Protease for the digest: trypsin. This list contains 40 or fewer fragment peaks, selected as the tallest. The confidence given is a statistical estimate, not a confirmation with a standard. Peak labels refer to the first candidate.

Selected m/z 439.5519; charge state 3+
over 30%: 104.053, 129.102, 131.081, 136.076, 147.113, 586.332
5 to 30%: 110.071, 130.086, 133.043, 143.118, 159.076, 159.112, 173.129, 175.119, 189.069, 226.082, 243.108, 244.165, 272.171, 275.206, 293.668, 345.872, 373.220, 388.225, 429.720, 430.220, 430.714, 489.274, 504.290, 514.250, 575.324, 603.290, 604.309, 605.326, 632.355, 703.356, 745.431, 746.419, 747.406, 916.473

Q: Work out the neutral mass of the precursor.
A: The m/z less the proton mass (1.00728), all multiplied by 3, is 1315.634 Da.

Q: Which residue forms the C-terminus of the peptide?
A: Arginine, written R.

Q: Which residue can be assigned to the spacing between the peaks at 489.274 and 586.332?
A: The spacing comes out at 97.058. That corresponds to proline (P), residue mass 97.053.

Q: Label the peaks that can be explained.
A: a2 131.081, immonium C(cam) 133.043, b2 159.076, y1 175.119, y5^2 293.668, y4 489.274, b10^2 514.250, y5 586.332, y8 916.473

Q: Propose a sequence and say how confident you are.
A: SANQC[Carbamidomethyl]AVPAKDR
Confidence: 0.99

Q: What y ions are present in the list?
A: y1, y4, y5 and y8.

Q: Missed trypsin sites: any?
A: 1 missed, following K10.

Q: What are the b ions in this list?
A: b2 and b10.